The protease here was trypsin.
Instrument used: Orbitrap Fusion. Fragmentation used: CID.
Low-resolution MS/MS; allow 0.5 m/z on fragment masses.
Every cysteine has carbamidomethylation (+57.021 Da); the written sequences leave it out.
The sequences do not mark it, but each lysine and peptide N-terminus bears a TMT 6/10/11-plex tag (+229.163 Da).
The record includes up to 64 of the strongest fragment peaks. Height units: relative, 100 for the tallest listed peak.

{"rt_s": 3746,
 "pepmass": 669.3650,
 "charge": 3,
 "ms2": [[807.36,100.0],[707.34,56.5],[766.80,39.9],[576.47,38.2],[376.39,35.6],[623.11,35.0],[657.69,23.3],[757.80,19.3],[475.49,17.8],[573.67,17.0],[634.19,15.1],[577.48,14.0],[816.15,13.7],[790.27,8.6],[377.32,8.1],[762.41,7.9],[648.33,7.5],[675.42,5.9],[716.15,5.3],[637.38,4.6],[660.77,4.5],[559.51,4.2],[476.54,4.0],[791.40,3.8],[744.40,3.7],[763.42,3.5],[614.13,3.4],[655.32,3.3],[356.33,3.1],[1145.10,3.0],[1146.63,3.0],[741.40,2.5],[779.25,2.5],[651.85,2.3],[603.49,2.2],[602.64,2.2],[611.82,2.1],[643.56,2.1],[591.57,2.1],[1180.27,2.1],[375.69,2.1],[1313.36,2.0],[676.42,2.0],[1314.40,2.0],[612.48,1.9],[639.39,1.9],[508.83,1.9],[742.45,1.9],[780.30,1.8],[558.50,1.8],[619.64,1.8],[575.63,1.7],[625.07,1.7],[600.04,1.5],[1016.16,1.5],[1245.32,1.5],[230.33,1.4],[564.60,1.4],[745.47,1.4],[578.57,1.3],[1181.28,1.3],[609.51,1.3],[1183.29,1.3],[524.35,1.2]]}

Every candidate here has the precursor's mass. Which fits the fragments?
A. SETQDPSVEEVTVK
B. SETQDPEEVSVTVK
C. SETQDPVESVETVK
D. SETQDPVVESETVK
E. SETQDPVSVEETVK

Candidate B, SETQDPEEVSVTVK.

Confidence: probable, 90%
Fragment annotation: y1 = 376.39, y1 13C = 377.32, y2 = 475.49, y2 13C = 476.54, y3-NH3 = 559.51, b8++ = 573.67, y3 = 576.47, y3 13C = 577.48, b9++ = 623.11, b11++ = 716.15, y5-H2O = 744.40, y5-H2O 13C = 745.47, b12++ = 766.80, b5 = 790.27, b5 13C = 791.40, b13-H2O++ = 807.36, b13++ = 816.15